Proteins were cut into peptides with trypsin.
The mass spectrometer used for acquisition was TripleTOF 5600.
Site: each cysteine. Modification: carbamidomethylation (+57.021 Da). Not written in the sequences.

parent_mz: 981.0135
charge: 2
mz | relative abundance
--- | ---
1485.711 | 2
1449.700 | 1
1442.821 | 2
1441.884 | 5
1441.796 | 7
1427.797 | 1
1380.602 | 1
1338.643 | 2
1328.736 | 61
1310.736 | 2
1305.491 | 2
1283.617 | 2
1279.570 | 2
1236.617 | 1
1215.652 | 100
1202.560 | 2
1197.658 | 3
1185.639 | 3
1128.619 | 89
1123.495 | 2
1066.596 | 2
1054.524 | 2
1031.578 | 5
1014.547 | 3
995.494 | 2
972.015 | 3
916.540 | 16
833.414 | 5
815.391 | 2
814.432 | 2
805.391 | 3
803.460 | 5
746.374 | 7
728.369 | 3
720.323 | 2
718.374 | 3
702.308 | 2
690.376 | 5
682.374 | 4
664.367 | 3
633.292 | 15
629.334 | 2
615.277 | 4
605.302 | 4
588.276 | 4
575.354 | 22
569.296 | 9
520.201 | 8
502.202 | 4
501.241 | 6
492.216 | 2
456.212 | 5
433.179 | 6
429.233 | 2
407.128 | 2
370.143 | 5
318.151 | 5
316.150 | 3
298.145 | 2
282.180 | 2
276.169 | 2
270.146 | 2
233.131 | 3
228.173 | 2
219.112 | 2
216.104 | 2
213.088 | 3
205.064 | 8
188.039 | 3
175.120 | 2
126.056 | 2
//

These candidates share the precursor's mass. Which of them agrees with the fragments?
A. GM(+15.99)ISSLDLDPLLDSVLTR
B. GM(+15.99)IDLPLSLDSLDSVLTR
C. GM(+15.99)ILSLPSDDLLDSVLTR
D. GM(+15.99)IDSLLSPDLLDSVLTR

D (GM(+15.99)IDSLLSPDLLDSVLTR). Counting the matched b and y ions gives 13 for A, 8 for B, 9 for C and 17 for D.

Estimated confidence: high, 99%
Peak annotations:
ion	m/z
y1	175.120
b2	205.064
internal PD	213.088
y2	276.169
internal IDS	316.150
b3	318.151
internal IDSL	429.233
b4	433.179
b5-H2O	502.202
b5	520.201
b6-CH4SO	569.296
y5	575.354
b6-H2O	615.277
b6	633.292
b7-CH4SO	682.374
y6	690.376
a7	718.374
b7-H2O	728.369
b7	746.374
y7	803.460
b8-H2O	815.391
b8	833.414
y8	916.540
precursor-H2O²⁺	972.015
y9-NH3	1014.547
y9	1031.578
y10	1128.619
y11-H2O	1197.658
y11	1215.652
y12-H2O	1310.736
y12	1328.736